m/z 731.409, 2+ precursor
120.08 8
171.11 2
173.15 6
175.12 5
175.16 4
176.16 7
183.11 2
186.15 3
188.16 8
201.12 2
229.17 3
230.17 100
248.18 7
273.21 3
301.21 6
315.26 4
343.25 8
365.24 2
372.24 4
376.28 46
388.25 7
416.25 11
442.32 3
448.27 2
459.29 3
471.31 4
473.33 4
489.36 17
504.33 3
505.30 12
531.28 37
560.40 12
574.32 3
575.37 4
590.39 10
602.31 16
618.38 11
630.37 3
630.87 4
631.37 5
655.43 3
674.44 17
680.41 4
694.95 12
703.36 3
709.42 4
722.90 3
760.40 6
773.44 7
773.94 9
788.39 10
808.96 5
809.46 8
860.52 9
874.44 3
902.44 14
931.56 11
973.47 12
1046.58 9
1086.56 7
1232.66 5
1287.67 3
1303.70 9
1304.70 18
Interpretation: [TMT6plex]-WDAWNALK[TMT6plex]
ID confidence: 0.99
Modifications: a TMT 6/10/11-plex tag on the N-terminus and a TMT 6/10/11-plex tag on K8
Explained intensity: 59%
Cleavages seen: 7 of 7
From protein: Acyl-CoA-binding protein (DBI, A0A5F5PJZ0)
Position in protein: 117-124
Taxon: Equus caballus
Fragment assignments: y1 376.28, y2 489.36, y3 560.40, y4 674.44, y5 860.52, y6 931.56, y7 1046.58, b1 416.25, b2 531.28, b3 602.31, b4 788.39, b5 902.44, b6 973.47, b7 1086.56, a1 388.25, a3 574.32, a4 760.40, a5 874.44, prec-NH3²⁺ 722.90, intact tag 230.17

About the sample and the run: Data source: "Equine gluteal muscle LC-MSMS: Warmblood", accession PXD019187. The specimen is from Equus caballus. Experimental condition: strain: Warmblood; material: gluteus medius muscle; mixed groups: myofibrillar myopathy and control horses in one TMT10 set; extract: RIPA buffer protein extract, tryptic peptides. The digest was prepared with trypsin. Acquisition instrument: Q Exactive HF.